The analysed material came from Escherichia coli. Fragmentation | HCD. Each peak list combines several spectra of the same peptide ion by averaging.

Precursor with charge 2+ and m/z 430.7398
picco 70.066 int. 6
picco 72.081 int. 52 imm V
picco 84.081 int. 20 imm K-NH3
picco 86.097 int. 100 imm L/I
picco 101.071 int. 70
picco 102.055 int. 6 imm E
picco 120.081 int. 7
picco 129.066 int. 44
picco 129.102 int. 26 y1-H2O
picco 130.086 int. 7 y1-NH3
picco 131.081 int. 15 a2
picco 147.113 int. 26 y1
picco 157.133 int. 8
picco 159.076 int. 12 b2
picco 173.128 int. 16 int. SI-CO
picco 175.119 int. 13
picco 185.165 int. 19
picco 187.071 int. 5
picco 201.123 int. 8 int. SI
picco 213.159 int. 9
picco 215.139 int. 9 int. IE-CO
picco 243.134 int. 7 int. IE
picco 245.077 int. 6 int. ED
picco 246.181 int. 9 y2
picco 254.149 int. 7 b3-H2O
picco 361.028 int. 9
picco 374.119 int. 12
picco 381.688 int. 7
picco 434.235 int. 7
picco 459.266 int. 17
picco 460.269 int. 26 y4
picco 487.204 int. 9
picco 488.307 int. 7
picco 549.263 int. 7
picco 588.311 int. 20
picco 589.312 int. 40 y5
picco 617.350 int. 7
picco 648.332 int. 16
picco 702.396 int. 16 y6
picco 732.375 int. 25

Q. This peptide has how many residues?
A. A total of 8 residues.

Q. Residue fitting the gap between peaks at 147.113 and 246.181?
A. A gap of 99.068 fits valine (V), residue mass 99.068.

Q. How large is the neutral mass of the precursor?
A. That works out to 859.465 Da: (m/z − 1.00728) × 2.

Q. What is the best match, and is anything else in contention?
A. {"ASIEDVVK": "99%"}

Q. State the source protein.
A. Probable aminoglycoside efflux pump (acrD, P24177), residues 335 to 342.

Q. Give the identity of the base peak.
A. Ion: imm L/I. m/z: 86.097. Corresponds to the immonium ion of leucine or isoleucine.